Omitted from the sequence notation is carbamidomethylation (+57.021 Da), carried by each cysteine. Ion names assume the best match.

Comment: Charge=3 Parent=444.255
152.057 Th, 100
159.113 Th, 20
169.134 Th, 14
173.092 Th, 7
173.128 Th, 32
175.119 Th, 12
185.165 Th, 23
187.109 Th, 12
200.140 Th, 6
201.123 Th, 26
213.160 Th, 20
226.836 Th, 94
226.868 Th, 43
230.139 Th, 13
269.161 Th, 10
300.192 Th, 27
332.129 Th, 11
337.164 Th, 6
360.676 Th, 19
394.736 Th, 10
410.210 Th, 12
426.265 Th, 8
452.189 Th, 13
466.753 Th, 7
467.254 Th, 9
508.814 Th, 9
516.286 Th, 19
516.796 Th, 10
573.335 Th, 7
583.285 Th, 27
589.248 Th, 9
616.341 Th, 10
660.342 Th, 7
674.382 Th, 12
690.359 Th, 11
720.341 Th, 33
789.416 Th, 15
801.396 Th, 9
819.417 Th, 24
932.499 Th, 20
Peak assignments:
269.16 y2 +HL
583.29 y5 +AQD
720.34 y6 +H
360.68 y6 2+
819.42 y7 +V
410.21 y7 2+
932.50 y8 +L
466.75 y8 2+
516.29 y9 2+ +V
616.34 y11 2+ +SL
187.11 b2 +VS
300.19 b3 +L
801.40 y7-H2O
159.11 a2
337.16 internal-HAQ
452.19 internal-HAQD
Candidate sequences:
#1 VSLVLVHAQDHL (99%)
Share of listed intensity explained: 34%
Cleavages seen: 8 of 11
Source protein: PTS system N,N'-diacetylchitobiose-specific EIIA component (chbA, P69793)
Location: 83-94
Species: Escherichia coli
Precursor neutral mass: 1329.743 Da
Termini: one end was not made by the enzyme
Order not shown by the fragments: A8-D10, H11-L12

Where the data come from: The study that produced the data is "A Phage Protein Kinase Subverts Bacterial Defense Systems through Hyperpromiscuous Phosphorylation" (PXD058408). Source species: Escherichia coli. Sample details: material: cells. The proteins underwent trypsin digestion. Fragmentation mode: HCD.